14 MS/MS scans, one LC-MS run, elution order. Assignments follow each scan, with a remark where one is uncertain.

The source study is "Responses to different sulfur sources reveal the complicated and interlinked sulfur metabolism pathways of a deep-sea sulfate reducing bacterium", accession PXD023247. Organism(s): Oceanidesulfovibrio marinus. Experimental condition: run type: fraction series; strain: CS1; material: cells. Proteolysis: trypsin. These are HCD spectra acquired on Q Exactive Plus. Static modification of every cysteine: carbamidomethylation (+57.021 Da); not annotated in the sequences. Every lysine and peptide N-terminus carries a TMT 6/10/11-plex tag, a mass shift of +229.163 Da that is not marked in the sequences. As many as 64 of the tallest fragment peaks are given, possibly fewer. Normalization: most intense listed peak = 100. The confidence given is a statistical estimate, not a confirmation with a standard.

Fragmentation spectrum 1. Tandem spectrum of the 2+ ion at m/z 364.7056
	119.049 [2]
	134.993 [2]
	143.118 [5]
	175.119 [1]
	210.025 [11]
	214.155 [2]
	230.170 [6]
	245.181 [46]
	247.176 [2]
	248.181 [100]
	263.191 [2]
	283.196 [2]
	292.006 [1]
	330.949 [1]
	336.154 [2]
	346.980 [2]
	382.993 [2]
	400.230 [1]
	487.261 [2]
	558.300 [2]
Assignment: not identified
Observed mass: 727.397 Da

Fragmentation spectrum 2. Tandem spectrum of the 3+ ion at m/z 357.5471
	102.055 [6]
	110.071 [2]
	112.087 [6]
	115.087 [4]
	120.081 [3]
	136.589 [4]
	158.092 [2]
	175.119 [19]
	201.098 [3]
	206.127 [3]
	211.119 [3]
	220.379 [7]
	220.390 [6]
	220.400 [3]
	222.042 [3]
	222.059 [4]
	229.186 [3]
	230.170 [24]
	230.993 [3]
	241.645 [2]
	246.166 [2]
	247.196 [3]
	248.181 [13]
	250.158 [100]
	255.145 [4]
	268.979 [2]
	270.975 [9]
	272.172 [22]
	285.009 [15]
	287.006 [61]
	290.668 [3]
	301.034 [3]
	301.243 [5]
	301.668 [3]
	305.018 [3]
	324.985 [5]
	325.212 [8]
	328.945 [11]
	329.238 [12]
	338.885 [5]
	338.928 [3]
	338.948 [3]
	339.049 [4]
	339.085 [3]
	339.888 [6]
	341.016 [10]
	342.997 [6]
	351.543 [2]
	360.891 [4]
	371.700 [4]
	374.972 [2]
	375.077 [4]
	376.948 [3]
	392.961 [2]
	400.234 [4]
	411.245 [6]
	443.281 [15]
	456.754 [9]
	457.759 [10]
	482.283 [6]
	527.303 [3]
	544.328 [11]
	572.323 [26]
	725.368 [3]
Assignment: VNEARPR (prob. 75%)
Observed mass: 1069.619 Da
Ions assigned:
- 250.158: y4++
- 572.323: b3+
- 230.170: whole tag
- 272.172: y2+
- 175.119: y1+
- 443.281: b2+
- 329.238: b1+
- 544.328: a3+
- 112.087: Imm-R-NH3
- 102.055: Imm-E
- 482.283: y4-NH3+
- 411.245: y3-NH3+
- 301.243: a1+
- 255.145: y2-NH3+
- 400.234: b5++
- 371.700: y6++
- 136.589: y2++
- 725.368: y6-NH3+
- 206.127: y3-NH3++
- 158.092: y1-NH3+
- 351.543: precursor-H2O+++
- 241.645: y4-NH3++

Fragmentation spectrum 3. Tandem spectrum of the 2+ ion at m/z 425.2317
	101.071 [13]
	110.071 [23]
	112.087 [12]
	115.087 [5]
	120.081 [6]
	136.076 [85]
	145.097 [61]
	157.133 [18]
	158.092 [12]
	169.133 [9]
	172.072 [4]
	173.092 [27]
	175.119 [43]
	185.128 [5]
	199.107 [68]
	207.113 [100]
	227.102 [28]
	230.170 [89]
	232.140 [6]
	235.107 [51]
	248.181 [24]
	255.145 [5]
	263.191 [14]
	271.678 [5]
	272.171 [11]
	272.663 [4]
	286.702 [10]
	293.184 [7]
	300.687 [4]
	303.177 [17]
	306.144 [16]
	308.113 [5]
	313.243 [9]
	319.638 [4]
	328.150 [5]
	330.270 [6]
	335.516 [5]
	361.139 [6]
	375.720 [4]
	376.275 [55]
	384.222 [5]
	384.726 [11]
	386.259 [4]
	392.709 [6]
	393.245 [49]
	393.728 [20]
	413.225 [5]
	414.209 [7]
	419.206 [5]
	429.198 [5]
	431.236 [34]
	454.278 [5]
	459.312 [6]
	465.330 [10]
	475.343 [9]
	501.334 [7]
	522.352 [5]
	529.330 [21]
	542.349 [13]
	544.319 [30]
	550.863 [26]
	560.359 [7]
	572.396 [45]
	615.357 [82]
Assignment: not identified
Observed mass: 848.449 Da

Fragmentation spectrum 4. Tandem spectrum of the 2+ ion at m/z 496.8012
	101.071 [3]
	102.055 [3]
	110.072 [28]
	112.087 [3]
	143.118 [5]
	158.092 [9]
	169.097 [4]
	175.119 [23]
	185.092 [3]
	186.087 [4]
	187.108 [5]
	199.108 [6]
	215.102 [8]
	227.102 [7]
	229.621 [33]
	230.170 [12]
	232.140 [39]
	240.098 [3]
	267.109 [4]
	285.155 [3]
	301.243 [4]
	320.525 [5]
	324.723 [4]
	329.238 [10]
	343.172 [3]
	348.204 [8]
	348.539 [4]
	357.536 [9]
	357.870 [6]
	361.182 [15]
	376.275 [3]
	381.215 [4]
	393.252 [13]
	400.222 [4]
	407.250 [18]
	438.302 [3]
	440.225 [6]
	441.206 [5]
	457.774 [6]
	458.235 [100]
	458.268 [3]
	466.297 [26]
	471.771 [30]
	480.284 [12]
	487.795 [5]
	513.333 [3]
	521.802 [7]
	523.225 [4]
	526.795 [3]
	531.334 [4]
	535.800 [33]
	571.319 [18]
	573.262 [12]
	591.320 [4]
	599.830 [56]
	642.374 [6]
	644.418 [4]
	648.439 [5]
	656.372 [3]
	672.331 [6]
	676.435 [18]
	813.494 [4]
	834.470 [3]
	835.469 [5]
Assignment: STLLSSR (prob. 25%)
Observed mass: 991.588 Da
Ions assigned:
- 175.119: y1+
- 230.170: whole tag
- 158.092: y1-NH3+
- 487.795: precursor-H2O++
- 531.334: b3+
- 644.418: b4+
- 112.087: Imm-R-NH3
- 513.333: b3-H2O+
Another precursor seems to contribute: VHPLHEQAGIVDPEGR, 4+, precursor 496.52. Ions: y2+ 232.140, y3+ 361.182, y4+ 458.235, b2+ 466.297, y5+ 573.262, y6+ 672.331, b4+ 676.435, b5+ 813.494

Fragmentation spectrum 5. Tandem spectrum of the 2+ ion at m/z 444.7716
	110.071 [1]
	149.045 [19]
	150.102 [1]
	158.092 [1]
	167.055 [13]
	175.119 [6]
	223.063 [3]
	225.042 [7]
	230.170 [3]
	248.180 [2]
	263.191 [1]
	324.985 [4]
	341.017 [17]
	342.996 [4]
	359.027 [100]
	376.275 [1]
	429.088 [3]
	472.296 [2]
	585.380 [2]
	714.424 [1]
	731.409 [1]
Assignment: unassigned
Observed mass: 887.529 Da

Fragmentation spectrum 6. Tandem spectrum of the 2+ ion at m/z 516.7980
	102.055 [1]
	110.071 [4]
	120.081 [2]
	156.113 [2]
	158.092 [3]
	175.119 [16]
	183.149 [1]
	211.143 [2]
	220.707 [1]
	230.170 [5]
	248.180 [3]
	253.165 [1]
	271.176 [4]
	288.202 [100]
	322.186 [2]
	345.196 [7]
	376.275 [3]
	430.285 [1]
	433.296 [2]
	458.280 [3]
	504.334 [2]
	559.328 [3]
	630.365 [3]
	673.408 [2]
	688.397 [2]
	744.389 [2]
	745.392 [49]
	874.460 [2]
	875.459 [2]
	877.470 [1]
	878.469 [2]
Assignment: DLTADIR (prob. 85%)
Monoisotopic mass: 1031.5814 Da | Observed mass: 1031.581 Da
Ions assigned:
- 288.202: y2+
- 745.392: b5+
- 175.119: y1+
- 345.196: b1+
- 230.170: whole tag
- 271.176: y2-NH3+
- 559.328: b3+
- 458.280: b2+
- 158.092: y1-NH3+
- 630.365: b4+
- 688.397: y6+
- 430.285: a2+

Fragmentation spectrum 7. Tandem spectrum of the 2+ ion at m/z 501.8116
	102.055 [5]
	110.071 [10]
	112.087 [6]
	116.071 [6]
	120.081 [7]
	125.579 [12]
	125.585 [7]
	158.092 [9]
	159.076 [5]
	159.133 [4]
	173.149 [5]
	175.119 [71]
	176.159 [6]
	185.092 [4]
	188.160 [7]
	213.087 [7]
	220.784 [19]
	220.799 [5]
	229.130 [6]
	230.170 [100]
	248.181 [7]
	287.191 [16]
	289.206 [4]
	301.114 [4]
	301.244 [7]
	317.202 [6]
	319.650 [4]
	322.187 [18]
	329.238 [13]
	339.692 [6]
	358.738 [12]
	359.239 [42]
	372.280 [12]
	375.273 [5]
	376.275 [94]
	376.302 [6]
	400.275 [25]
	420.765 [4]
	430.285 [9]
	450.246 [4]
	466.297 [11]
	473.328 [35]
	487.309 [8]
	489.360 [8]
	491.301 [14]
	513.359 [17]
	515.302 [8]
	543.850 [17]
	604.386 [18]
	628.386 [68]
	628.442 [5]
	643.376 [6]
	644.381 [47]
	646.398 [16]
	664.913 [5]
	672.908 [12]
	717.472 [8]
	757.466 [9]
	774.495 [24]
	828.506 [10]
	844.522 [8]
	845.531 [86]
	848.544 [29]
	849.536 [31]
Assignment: none found
Observed mass: 1001.609 Da

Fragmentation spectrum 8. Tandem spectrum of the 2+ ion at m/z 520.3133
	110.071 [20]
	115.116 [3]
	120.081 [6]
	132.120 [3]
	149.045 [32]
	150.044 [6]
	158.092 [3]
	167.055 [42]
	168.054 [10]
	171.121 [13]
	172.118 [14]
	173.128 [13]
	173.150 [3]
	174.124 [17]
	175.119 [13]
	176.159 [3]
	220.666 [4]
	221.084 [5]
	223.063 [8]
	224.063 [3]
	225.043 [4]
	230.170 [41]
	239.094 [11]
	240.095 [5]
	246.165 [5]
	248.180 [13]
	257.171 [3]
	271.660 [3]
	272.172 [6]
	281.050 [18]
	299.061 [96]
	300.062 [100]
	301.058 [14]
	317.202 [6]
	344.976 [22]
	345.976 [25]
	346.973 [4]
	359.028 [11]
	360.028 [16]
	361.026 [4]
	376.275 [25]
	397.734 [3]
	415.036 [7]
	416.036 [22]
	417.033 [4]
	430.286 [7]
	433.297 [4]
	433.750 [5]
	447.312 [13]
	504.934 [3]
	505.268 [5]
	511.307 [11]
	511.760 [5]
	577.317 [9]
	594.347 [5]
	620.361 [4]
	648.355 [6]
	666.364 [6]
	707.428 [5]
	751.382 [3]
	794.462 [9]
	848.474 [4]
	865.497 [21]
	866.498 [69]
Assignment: unknown
Observed mass: 1038.612 Da

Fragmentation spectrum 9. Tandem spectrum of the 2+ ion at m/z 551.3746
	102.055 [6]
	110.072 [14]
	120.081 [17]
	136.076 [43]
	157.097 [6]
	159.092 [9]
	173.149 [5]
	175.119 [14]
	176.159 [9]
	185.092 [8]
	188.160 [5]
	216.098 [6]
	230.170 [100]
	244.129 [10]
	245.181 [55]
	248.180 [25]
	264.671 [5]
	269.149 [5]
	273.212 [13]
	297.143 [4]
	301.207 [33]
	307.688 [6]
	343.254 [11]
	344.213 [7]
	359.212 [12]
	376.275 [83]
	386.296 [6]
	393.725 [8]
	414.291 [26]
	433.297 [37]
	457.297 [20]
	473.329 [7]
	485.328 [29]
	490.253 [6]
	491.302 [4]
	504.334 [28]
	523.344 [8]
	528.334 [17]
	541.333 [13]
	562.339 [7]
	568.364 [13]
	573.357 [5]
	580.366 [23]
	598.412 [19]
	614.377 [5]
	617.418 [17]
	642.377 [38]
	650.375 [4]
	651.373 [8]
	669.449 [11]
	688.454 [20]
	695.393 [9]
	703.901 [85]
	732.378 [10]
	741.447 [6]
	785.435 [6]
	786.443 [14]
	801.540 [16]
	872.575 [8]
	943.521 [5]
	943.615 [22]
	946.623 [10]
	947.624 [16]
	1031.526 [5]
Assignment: ALAAIGK (prob. 30%); else ALAIAGK (prob. 25%)
Observed mass: 1100.735 Da
Ions assigned (top candidate):
- 230.170: whole tag
- 376.275: y1+
- 433.297: y2+
- 301.207: b1+
- 485.328: b3+
- 414.291: b2+
- 688.454: y5+
- 617.418: y4+
- 801.540: y6+
- 273.212: a1+
- 669.449: b5+
- 386.296: a2+

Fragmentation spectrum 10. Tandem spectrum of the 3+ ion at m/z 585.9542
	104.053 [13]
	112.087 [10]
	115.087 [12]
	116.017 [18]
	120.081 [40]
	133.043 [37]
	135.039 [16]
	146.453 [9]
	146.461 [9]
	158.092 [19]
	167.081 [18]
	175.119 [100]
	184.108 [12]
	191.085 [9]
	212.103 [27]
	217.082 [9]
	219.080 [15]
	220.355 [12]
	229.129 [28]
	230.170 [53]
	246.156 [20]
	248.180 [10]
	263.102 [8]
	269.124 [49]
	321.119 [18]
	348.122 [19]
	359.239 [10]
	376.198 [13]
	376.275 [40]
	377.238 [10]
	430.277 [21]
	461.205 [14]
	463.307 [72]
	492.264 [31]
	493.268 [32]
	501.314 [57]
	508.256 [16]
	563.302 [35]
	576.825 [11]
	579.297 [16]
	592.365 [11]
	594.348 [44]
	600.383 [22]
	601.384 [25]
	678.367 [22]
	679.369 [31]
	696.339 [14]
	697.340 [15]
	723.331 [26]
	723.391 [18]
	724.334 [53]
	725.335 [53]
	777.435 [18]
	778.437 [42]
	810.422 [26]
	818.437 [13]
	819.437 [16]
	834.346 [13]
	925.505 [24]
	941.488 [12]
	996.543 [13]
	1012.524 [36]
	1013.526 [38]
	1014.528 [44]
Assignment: unidentified
Observed mass: 1754.841 Da

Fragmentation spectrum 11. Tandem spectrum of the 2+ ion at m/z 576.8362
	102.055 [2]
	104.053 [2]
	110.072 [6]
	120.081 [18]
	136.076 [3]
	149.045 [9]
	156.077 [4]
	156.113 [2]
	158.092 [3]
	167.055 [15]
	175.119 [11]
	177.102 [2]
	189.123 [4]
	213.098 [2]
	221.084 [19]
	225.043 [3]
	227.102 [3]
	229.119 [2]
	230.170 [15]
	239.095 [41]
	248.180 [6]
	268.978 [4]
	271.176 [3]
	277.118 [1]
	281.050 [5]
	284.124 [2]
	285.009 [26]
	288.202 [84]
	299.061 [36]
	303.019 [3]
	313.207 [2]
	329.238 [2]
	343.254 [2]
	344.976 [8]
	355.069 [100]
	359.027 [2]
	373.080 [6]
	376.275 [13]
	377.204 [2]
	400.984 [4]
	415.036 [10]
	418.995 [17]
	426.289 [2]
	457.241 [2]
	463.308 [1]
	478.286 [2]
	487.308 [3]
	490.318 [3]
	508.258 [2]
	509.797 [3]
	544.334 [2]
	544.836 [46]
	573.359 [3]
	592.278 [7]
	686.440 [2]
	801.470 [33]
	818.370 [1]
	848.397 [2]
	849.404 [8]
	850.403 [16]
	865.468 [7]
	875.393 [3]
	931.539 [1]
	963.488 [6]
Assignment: M(+15.99)LFLDLR (prob. 25%)
Observed mass: 1151.658 Da
Ions assigned:
- 288.202: y2+
- 544.836: precursor-CH4SO++
- 801.470: b5-CH4SO+
- 120.081: Imm-F
- 230.170: whole tag
- 175.119: y1+
- 865.468: b5+
- 158.092: y1-NH3+
- 271.176: y2-NH3+
- 573.359: b3-CH4SO+
- 104.053: Imm-M
- 377.204: b1+
- 686.440: b4-CH4SO+
- 426.289: b2-CH4SO+

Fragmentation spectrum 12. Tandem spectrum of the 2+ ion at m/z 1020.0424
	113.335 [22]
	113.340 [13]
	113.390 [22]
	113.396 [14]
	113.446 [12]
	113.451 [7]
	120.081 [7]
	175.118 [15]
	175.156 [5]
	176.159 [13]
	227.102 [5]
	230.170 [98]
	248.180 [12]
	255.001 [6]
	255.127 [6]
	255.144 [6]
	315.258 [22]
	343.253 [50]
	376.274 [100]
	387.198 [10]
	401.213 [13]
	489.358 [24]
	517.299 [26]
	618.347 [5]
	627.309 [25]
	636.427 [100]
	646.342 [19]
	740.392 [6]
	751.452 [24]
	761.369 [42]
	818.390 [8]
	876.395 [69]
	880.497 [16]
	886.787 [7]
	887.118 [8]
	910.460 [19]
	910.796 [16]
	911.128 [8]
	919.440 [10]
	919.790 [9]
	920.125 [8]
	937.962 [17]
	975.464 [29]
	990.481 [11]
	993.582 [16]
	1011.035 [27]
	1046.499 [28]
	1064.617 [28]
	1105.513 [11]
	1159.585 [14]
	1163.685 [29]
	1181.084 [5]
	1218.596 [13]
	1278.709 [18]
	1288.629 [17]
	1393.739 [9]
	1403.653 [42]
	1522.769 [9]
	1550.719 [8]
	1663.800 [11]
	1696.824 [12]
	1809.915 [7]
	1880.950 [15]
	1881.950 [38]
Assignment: no peptide assigned
Observed mass: 2038.070 Da

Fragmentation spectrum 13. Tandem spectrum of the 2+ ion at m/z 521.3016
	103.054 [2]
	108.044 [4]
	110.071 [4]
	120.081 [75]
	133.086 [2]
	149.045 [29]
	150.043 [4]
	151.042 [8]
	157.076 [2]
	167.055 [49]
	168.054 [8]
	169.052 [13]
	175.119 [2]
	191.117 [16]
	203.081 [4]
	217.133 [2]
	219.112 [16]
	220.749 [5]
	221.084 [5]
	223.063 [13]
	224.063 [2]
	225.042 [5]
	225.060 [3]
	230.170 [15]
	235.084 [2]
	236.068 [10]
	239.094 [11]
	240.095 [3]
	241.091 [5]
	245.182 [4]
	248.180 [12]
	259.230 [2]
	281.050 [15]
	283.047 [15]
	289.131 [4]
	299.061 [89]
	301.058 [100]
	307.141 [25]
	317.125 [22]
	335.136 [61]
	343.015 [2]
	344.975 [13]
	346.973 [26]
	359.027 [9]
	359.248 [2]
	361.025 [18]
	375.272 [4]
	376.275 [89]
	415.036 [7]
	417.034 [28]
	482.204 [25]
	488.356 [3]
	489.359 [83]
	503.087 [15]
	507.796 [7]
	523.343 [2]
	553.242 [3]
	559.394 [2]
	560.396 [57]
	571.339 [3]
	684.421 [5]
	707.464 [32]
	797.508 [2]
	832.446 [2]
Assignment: no reliable match
Observed mass: 1040.589 Da

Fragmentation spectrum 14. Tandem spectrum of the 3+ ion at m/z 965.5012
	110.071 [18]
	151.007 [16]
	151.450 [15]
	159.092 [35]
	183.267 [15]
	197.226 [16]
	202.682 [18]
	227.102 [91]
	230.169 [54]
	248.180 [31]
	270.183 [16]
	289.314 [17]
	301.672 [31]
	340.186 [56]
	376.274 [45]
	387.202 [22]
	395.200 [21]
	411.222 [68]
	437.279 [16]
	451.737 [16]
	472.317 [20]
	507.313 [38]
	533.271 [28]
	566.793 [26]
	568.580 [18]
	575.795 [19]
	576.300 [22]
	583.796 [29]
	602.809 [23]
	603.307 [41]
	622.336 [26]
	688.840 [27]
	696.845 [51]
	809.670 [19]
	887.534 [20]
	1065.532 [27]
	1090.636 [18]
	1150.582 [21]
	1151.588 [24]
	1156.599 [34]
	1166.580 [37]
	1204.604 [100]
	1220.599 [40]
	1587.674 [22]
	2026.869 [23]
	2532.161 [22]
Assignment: no confident match
Observed mass: 2893.482 Da